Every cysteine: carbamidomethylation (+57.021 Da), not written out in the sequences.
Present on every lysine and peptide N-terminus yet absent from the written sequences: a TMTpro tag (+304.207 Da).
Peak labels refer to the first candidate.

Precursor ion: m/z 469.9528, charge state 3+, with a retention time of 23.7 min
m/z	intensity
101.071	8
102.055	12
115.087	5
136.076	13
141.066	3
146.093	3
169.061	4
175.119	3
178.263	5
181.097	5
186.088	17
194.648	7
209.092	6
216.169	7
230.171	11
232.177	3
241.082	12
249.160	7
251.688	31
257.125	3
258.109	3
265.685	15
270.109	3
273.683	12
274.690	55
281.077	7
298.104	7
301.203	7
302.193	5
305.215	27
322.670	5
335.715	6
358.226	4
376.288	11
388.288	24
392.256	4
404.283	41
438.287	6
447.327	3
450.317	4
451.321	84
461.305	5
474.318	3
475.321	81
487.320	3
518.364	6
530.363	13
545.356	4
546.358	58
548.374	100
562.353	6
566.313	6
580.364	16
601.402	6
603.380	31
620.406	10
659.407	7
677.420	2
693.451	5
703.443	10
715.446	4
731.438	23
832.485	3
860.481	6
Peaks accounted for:
- 451.321: y1
- 548.374: y2
- 274.690: y2^2
- 677.420: y3
- 404.283: b1
- 475.321: b2
- 546.358: b3
- 603.380: b4
- 731.438: b5
- 860.481: b6
- 530.363: y2-H2O
- 659.407: y3-H2O
- 376.288: a1
- 447.327: a2
- 518.364: a3
- 703.443: a5
- 832.485: a6
- 186.088: int(GQ)
- 257.125: int(AGQ)
- 258.109: int(QE)
- 101.071: imm(Q)
- 102.055: imm(E)
- 305.215: whole tag
Possible identities:
  VAAGQEPK, 99%
PTMs: only the fixed ones | Molecular formula: C50[13C]14H108N12[15N]4O18 | Monoisotopic mass: 1406.8379 Da | Precursor mass error: -0.9 ppm | Bond coverage: 7 of 7 | Organism: Mus musculus

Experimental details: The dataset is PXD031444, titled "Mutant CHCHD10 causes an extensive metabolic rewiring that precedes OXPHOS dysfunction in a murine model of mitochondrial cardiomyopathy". Source organism: Mus musculus. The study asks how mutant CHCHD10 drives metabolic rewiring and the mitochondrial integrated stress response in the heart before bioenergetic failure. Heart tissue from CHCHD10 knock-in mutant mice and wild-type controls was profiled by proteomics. Recorded for this sample: material: heart. The digest was prepared with trypsin. Acquired on Orbitrap Fusion Lumos with HCD.